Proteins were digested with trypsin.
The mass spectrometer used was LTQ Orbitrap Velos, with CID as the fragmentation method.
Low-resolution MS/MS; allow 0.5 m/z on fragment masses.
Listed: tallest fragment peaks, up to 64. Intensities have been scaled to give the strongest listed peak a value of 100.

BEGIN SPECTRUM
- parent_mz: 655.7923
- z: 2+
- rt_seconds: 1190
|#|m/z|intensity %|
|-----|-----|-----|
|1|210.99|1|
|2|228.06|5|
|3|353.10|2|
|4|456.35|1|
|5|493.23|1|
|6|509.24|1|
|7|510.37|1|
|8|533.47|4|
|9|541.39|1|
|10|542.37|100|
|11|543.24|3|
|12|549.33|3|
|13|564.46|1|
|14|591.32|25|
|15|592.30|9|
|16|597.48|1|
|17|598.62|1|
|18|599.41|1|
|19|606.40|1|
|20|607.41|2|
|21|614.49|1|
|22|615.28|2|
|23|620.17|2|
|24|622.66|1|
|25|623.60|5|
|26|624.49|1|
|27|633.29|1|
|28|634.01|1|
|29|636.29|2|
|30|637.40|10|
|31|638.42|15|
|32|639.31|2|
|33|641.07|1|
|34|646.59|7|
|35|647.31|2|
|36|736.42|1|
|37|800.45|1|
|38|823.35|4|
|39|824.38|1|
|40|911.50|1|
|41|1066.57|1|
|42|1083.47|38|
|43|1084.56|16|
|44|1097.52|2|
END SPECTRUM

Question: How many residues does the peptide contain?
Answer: Length: 11 residues.

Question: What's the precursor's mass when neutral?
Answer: (m/z − 1.00728) × 2 = 1309.570 Da.

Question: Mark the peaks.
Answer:
y7 823.35
y9 1083.47
y9++ 542.37
b2 228.06
y9-H2O++ 533.47
y7 isotope 824.38
y9 isotope 1084.56

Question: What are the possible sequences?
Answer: VQPYSENGM[Oxidation]NR
Confidence: near certain

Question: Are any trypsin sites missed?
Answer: It has none.

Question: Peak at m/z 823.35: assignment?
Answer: For m/z 823.35, the assignment is y7: the last 7 residues (SENGMNR), charge 1+.

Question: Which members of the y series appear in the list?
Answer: y7 and y9.

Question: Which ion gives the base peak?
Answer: The peak at m/z 542.37 belongs to y9++, i.e. the last 9 residues (PYSENGMNR), charge 2+.